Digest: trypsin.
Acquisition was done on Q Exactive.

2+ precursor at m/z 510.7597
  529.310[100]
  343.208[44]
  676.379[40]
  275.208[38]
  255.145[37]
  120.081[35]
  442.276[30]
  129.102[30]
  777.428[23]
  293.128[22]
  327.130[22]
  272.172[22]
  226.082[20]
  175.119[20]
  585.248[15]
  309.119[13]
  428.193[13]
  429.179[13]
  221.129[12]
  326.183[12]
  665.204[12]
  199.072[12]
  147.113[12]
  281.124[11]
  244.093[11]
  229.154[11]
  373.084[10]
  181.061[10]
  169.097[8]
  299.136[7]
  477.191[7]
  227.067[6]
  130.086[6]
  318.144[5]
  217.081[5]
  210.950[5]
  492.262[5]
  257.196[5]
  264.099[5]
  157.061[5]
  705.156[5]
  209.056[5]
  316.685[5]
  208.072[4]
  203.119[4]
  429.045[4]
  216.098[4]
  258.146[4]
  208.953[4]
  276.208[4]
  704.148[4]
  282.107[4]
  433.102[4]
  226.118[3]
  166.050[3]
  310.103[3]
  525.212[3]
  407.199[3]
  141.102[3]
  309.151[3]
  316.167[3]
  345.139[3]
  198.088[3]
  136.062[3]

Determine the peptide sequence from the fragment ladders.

The precursor m/z of 510.7597 at charge 2+ translates to a neutral mass of 1019.505 Da.

We read the y series from the C-terminus, starting from water plus a proton (19.018):
y1 175.119: +156.101 = R
y2 272.172: +97.053 = P
y3 343.208: +71.036 = A
y4 442.276: +99.068 = V
y5 529.310: +87.034 = S
y6 676.379: +147.069 = F
y7 777.428: +101.049 = T
Last y -> MH+ (whole peptide): 243.08 = perhaps D + Q, or E + N, or G + W (order unknown)

b ladder from the N-terminus, baseline proton = 1.007:
b2 244.093: +243.086 = perhaps D + Q, or E + N, or G + W (order unknown)
b3 345.139: +101.046 = T

What the steps support is (243.086 Da)TFSVAPR; they leave the rest open.

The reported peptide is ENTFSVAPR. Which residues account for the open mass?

243.086 Da is EN, whose residues add up to 243.086.
Total: 1019.504 Da calculated, 1019.505 Da from the precursor.

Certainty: firm
Annotated peaks: y5 (529.310) | y3 (343.208) | y6 (676.379) | y2-NH3 (255.145) | F immonium (120.081) | y4 (442.276) | y7 (777.428) | b3-H2O (327.130) | y2 (272.172) | b2-H2O (226.082) | y1 (175.119) | y3-NH3 (326.183) | b2 (244.093) | int(AP) (169.097) | b2-NH3 (227.067) | a2 (216.098) | int(SVA) (258.146) | int(AP-CO) (141.102) | b3 (345.139)